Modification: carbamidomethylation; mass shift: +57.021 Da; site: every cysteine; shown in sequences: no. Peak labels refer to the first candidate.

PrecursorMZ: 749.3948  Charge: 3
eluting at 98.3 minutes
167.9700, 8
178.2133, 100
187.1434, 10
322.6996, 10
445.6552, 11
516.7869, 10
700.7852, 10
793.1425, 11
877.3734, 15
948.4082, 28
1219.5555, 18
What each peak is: 877.3734 [y8] | 948.4082 [y9] | 1219.5555 [y12]
Top candidate: SLTTLGK[+114.0429]VISALAEMDSGPNK
Posterior probability: 60%
Alternative assignments: -
Measured neutral mass: 2245.163 Da

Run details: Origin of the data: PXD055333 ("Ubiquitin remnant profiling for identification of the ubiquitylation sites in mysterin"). The sample was prepared from Homo sapiens. Experimental condition: strain: HEK293T; material: cells; genotype: mysterin wild type overexpression; extract: K-ε-GG ubiquitin remnant peptide enrichment. The sample was digested using trypsin. Instrument and fragmentation method: Orbitrap Fusion Lumos, HCD.